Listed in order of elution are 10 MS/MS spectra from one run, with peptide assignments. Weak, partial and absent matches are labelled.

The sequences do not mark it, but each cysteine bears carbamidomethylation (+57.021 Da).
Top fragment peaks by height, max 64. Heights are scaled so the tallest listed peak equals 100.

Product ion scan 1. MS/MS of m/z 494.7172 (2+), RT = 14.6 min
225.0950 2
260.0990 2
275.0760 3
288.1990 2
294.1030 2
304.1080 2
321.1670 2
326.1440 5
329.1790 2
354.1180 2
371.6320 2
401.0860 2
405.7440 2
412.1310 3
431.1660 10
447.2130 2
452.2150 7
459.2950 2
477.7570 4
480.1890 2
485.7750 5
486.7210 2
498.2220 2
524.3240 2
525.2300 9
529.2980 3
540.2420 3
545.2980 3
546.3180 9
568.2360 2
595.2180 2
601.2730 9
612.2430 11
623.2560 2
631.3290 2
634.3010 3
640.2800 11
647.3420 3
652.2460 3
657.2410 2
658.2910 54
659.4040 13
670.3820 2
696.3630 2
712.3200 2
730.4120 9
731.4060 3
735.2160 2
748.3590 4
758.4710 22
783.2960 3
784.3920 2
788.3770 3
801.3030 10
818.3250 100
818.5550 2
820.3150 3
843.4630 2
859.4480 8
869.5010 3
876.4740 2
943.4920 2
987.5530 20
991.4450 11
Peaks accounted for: 431.17 y4 | 601.27 y6 | 658.29 y7 | 818.33 y8 | 640.28 y7-H2O
Suggested sequence: GLCGGIHSGM
Confidence: favoured

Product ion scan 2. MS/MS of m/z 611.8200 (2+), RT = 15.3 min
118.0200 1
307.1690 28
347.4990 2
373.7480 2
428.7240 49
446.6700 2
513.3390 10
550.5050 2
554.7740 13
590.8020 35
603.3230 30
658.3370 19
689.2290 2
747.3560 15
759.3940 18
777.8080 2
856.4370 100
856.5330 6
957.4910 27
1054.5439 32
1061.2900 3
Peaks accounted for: 658.34 y6 | 759.39 y7 | 856.44 y8 | 428.72 y8++ | 957.49 y9 | 1054.54 y10 | 554.77 y11-NH3++
Suggested sequence: PAPTPTSPDAIR
Confidence: probable
PTMs: none | Calculated monoisotopic mass: 1221.6354 Da | Intensity explained: 65% | Taxon: Periconia digitata | Order not fixed by the main ion series: P1-A2, S7-R12

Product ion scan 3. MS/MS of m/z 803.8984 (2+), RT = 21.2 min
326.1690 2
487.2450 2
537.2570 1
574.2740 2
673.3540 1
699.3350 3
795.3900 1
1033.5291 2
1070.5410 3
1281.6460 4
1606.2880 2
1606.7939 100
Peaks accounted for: 487.25 y5 | 574.27 y6 | 673.35 y7 | 1070.54 y11 | 1281.65 y13 | 326.17 b3 | 537.26 b5 | 1033.53 b10 | 795.39 precursor-NH3++ | 1606.79 precursor
Suggested sequence: PIDPNPNSVVSPADGK
Confidence: probable
PTMs: none | Calculated monoisotopic mass: 1605.7999 Da | Intensity explained: 96% | Taxon: Periconia digitata | Order not fixed by the main ion series: P1-D3, P4-N5, P6-V9, P12-K16

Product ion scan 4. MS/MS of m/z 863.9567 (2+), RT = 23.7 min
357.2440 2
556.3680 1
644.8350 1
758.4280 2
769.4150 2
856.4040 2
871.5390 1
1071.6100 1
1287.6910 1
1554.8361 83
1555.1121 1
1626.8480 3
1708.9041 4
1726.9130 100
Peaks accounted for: 357.24 y3 | 758.43 y7 | 871.54 y8 | 1071.61 y10 | 1287.69 y12 | 1554.84 y15 | 856.40 b9 | 769.42 y15-NH3++ | 1726.91 precursor
Suggested sequence: TAPGLSEEALSDAKPLK
Confidence: probable
PTMs: none | Calculated monoisotopic mass: 1725.9149 Da | Intensity explained: 95% | Taxon: Periconia digitata | Order not fixed by the main ion series: T1-A2, P3-L5, S6-E7, E8-A9, S11-K14, P15-K17

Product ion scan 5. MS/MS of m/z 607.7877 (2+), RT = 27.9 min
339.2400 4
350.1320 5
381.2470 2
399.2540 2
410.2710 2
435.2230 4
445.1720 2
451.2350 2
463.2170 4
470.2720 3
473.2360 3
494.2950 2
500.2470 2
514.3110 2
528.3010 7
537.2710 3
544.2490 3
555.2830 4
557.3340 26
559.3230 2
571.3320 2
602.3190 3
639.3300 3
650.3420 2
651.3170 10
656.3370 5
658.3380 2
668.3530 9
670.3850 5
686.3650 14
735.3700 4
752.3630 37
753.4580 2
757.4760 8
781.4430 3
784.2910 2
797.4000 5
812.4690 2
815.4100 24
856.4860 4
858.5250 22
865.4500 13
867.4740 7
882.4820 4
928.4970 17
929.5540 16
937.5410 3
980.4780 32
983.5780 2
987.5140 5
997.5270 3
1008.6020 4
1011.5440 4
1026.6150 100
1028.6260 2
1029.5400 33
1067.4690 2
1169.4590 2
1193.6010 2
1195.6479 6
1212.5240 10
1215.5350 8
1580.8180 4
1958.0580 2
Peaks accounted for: 537.27 y4 | 651.32 y5 | 752.36 y6 | 865.45 y7 | 980.48 y8 | 350.13 b3 | 463.22 b4 | 435.22 a4
Suggested sequence: SFDITNSFQR
Confidence: secure
PTMs: none | Calculated monoisotopic mass: 1213.5728 Da | Intensity explained: 20% | Taxon: Periconia digitata | Order not fixed by the main ion series: S1-F2, S7-R10

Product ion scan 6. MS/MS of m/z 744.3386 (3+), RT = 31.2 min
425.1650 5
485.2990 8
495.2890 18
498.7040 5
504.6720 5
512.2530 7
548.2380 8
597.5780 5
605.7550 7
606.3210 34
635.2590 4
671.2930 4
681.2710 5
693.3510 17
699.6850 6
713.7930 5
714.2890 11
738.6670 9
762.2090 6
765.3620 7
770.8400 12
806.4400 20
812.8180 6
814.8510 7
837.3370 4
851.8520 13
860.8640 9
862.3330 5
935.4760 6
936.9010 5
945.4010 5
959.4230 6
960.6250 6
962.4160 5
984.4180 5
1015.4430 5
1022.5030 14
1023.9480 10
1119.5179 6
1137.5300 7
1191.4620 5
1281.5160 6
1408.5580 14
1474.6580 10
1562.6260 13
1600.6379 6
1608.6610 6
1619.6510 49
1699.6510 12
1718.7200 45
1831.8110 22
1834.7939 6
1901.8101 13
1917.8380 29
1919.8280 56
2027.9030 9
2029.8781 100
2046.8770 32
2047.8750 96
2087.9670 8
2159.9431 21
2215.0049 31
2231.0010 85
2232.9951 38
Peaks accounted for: 606.32 y5 | 693.35 y6 | 806.44 y7 | 935.48 y8 | 1022.50 y9 | 1137.53 y10 | 1562.63 y14 | 1619.65 y15 | 1718.72 y16 | 1831.81 y17 | 2046.88 y19 | 1023.95 y19++ | 2159.94 y20 | 837.34 b8 | 1119.52 y10-H2O | 1901.81 y18-NH3 | 2029.88 y19-NH3 | 1015.44 y19-NH3++ | 495.29 b5-H2O | 1191.46 b12-H2O | 1408.56 b14-NH3 | 1608.66 b16-NH3 | 738.67 precursor-NH3+++ | 2231.00 precursor
Suggested sequence: AIQSIVGDSAVDSELSPAYQK + an iron(III) ion in place of three protons (+52.911 Da) (site open)
Confidence: probable
Taxon: Periconia digitata

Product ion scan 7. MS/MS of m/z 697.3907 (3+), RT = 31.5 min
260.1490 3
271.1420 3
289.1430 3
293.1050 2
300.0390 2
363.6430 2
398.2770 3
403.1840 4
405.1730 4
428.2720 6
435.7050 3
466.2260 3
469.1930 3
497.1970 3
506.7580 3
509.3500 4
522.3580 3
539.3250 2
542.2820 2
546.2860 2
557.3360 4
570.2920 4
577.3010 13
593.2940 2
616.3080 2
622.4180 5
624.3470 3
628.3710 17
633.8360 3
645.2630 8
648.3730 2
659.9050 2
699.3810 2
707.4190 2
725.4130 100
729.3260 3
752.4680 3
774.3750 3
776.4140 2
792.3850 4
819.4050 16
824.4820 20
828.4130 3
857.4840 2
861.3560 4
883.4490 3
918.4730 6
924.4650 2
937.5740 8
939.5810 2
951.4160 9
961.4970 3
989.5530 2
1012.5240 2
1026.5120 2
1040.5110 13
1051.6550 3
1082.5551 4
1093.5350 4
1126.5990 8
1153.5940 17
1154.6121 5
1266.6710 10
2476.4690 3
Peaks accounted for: 557.34 y5 | 628.37 y6 | 725.41 y7 | 824.48 y8 | 937.57 y9 | 271.14 b3 | 645.26 b6 | 435.71 b8++ | 1040.51 b10 | 1153.59 b11 | 577.30 b11++ | 1266.67 b12 | 633.84 b12++ | 539.33 y5-H2O | 707.42 y7-H2O | 497.20 b5-NH3 | 466.23 internal-PAEPA
Suggested sequence: AAQDQMKPVAIIVPAEPALK
Confidence: probable
PTMs: none | Calculated monoisotopic mass: 2089.1605 Da | Intensity explained: 58% | Taxon: Periconia digitata | Order not fixed by the main ion series: A1-Q3, D4-M6, K7-P8, V9-A10, E16-K20

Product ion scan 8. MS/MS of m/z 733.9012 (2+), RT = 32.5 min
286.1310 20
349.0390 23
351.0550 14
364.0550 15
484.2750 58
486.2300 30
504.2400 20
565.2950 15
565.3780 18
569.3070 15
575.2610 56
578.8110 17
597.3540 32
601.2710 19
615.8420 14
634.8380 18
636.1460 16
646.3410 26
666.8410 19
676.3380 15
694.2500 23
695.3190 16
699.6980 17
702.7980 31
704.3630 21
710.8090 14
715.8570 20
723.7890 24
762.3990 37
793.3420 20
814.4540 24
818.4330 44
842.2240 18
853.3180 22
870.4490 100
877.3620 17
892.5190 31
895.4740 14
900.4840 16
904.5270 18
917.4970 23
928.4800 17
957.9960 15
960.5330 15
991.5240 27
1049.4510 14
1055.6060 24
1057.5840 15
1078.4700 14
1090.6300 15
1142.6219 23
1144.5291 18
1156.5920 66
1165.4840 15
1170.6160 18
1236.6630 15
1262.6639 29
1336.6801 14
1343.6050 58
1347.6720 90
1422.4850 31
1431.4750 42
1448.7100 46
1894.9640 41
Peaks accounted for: 575.26 y5 | 870.45 y8 | 634.84 y12++ | 484.28 b5 | 597.35 b6
Suggested sequence: VVIDGLPVVPEDSK
Confidence: uncertain

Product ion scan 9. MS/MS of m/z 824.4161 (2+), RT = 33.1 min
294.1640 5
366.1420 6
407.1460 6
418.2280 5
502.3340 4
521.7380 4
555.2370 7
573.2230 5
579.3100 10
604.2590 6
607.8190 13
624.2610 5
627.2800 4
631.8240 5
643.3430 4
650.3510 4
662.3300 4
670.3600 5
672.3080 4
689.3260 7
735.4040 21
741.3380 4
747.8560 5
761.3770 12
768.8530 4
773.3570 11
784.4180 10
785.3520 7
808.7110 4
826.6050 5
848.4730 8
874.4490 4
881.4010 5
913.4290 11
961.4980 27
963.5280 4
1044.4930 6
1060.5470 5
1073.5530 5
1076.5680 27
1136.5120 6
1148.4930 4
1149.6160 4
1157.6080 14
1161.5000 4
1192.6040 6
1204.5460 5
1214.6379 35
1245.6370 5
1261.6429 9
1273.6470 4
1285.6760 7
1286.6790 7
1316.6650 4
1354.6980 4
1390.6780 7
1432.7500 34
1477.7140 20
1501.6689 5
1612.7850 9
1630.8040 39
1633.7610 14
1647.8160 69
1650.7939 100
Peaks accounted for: 735.40 y6 | 848.47 y7 | 1076.57 y9 | 1261.64 y11 | 1390.68 y12 | 1477.71 y13 | 913.43 b9 | 555.24 b6-NH3 | 1647.82 precursor
Suggested sequence: GLSENANNIEQAIFK
Confidence: probable
PTMs: none | Calculated monoisotopic mass: 1646.8264 Da | Intensity explained: 25% | Taxon: Periconia digitata | Order not fixed by the main ion series: G1-L2, N5-A6, E10-K15

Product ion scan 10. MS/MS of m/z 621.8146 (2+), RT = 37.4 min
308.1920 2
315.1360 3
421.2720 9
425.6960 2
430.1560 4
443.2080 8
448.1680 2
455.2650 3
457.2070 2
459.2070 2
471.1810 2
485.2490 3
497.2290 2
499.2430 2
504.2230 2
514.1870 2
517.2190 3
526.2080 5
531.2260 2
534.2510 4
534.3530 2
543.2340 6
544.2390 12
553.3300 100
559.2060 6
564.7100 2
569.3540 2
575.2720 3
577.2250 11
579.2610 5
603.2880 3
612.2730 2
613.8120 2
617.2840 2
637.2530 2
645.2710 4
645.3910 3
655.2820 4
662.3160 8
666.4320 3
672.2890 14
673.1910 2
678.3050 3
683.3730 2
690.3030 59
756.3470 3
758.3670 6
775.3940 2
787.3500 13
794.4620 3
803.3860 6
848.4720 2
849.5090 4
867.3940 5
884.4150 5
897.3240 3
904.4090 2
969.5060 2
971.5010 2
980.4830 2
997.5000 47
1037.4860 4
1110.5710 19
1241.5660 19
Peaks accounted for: 553.33 y5 | 794.46 y7 | 577.23 b5 | 690.30 b6 | 787.35 b7 | 884.42 b8 | 997.50 b9 | 1110.57 b10 | 559.21 b5-H2O | 672.29 b6-H2O | 867.39 b8-NH3 | 980.48 b9-NH3 | 308.19 internal-LPP | 430.16 internal-DGEQ
Suggested sequence: FDGEQLPPILN
Confidence: secure
PTMs: none | Calculated monoisotopic mass: 1241.6292 Da | Intensity explained: 61% | Taxon: Periconia digitata | Order not fixed by the main ion series: F1-E4

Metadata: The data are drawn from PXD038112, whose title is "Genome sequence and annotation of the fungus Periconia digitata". The sample material stems from Periconia digitata. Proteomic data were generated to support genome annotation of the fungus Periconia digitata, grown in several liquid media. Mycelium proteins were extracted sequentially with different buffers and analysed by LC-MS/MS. Experimental condition: strain: Y3 (CNCM I-4278); material: mycelium. The digest was prepared with trypsin. These spectra were measured on timsTOF Pro.